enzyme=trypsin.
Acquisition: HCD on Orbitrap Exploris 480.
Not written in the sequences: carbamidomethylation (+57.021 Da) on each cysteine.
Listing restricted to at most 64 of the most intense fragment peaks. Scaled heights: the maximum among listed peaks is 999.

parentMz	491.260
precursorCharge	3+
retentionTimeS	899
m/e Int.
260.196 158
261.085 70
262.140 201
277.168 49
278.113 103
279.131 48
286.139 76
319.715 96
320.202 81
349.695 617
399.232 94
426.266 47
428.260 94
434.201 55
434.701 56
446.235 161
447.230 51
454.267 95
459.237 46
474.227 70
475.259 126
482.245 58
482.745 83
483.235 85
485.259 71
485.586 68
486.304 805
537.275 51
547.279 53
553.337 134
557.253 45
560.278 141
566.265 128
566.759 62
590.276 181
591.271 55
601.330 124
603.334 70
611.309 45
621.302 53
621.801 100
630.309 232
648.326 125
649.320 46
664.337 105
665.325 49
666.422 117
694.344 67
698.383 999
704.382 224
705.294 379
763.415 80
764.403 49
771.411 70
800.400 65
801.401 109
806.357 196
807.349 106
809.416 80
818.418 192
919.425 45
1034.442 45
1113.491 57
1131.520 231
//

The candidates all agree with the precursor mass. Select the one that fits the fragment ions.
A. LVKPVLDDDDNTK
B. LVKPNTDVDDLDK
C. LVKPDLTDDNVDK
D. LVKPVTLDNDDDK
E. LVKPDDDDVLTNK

(C)
b and y ions matched to peaks: 3 for A, 4 for B, 12 for C, 5 for D and 6 for E.

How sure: very high
Marked peaks: 262.140 = y2; 475.259 = y4; 590.276 = y5; 705.294 = y6; 806.357 = y7; 919.425 = y8; 1131.520 = y10; 566.265 = y10^2; 630.309 = y11^2; 553.337 = b5; 277.168 = b5^2; 666.422 = b6; 1113.491 = y10-H2O; 557.253 = y10-H2O^2; 621.302 = y11-H2O^2; 621.801 = y11-NH3^2; 547.279 = b10-H2O^2; 485.259 = p-H2O^3; 485.586 = p-NH3^3; 454.267 = int(KPDL)